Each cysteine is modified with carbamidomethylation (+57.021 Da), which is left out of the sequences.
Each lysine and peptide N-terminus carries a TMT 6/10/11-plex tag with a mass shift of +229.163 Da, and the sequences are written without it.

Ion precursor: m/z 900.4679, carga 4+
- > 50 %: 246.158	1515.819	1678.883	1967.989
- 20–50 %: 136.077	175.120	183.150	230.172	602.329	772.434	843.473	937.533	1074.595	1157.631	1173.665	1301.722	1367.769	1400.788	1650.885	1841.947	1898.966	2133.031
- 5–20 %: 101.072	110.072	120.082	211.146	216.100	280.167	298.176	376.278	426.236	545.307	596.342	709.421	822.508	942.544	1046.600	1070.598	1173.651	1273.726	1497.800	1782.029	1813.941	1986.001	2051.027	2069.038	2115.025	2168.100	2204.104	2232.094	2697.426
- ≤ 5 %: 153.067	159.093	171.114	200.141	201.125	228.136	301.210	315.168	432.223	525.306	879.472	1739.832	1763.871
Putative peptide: AHTGLLDHVQVDYYGSM(ox)VPISQVAAVGLADAR [0.99]
Molecular formula: C156[13C]4H253N42[15N]O49S; Error: -0.8 ppm; Share of listed intensity explained: 91%; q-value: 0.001; Protein: Ribosome-recycling factor (frr, Q0KA19); Order not shown by the fragments: H2-G4, P19-I20, A25-V26, A29-D30
Interpreted peaks: y1 = 175.120 | y2 = 246.158 | y4 = 432.223 | y5 = 545.307 | y6 = 602.329 | y8 = 772.434 | y9 = 843.473 | y10 = 942.544 | y11 = 1070.598 | y12 = 1157.631 | y14 = 1367.769 | y18^2 = 879.472 | b1 = 301.210 | b4 = 596.342 | b5 = 709.421 | b6 = 822.508 | b7 = 937.533 | b8 = 1074.595 | b9 = 1173.651 | b10 = 1301.722 | b11 = 1400.788 | b12 = 1515.819 | b13 = 1678.883 | b14 = 1841.947 | b15 = 1898.966 | b16 = 1986.001 | b17 = 2133.031 | b18 = 2232.094 | b12-H2O = 1497.800 | b16-H2O = 1967.989 | b17-CH4SO = 2069.038 | b17-H2O = 2115.025 | b18-CH4SO = 2168.100 | a8 = 1046.600 | a10 = 1273.726 | a13 = 1650.885 | a14 = 1813.941 | a18 = 2204.104 | int(GL) = 171.114 | int(PI-CO) = 183.150 | int(VQ-CO) = 200.141 | int(IS) = 201.125 | int(PI) = 211.146 | int(SQ) = 216.100 | int(VQ) = 228.136 | int(PIS-H2O) = 280.167 | int(PIS) = 298.176 | int(SQV) = 315.168 | int(PISQ) = 426.236 | int(PISQV) = 525.306 | imm. Q = 101.072 | imm. H = 110.072 | imm. Y = 136.077 | intact tag = 230.172

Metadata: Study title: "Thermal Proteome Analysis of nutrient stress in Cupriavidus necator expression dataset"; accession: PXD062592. Derived from Cupriavidus necator H16. Cleavage enzyme: trypsin. Spectra were acquired on Q Exactive. Fragment peaks have been charge-reduced to 1+ wherever their charge could be determined.